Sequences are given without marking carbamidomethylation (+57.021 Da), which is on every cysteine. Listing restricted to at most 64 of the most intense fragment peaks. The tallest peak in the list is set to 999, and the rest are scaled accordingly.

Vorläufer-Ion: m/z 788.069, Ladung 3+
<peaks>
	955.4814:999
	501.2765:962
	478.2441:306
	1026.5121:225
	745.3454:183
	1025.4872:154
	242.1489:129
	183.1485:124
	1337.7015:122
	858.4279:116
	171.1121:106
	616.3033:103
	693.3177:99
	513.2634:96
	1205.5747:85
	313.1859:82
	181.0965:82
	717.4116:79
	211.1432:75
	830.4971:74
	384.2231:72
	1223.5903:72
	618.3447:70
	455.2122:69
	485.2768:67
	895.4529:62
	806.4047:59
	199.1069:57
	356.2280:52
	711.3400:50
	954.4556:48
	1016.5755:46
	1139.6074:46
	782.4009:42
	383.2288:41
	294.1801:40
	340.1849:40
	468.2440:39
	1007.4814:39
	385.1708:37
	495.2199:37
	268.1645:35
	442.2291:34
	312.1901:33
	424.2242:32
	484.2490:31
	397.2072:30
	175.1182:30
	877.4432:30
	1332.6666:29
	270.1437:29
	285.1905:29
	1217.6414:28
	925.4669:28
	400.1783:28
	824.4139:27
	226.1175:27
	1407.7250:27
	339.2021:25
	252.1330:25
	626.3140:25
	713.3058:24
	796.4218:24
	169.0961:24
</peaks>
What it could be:
  GLAAAEPTAN[Deamidated]GAPTLAPLEDPGATR (confidence 95%)
Modified residues: deamidation on N10
Chemical formula: C101H164N28O37
Calculated mass: 2361.1812 Da
Cleavages seen: 16 of 24
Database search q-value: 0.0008
Protein's organism: Canis lupus
Precursor neutral mass: 2361.185 Da
Order not shown by the fragments: G1-L2, P7-A9, N10-G11, P13-T14, P21-T24
Identified fragments: 169.0961 is int. AP, 171.1121 is b2, 175.1182 is y1, 181.0965 is int. PT-H2O, 183.1485 is int. PL-CO, 199.1069 is int. PT, 211.1432 is int. PL, 226.1175 is int. GAP, 242.1489 is b3, 252.1330 is int. PTA-H2O, 270.1437 is int. PTA, 285.1905 is a4, 294.1801 is int. PTL-H2O, 312.1901 is int. PTL, 313.1859 is b4, 340.1849 is int. PLE, 356.2280 is a5, 383.2288 is int. APTL, 384.2231 is b5, 385.1708 is int. PTAN[Deamidated], 455.2122 is int. PLED, 478.2441 is y9++, 484.2490 is y5-NH3, 501.2765 is y5, 513.2634 is b6, 616.3033 is y6, 745.3454 is y7, 782.4009 is b9, 858.4279 is y8, 925.4669 is y19++, 954.4556 is b11, 955.4814 is y9, 1007.4814 is b12-H2O, 1025.4872 is b12, 1026.5121 is y10, 1139.6074 is y11, 1205.5747 is b14-H2O, 1223.5903 is b14, 1337.7015 is y13

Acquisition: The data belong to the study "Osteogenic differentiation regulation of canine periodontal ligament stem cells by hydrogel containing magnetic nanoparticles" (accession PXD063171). Organism(s): Canis lupus lupus. Digest: trypsin. These spectra were measured on Q Exactive.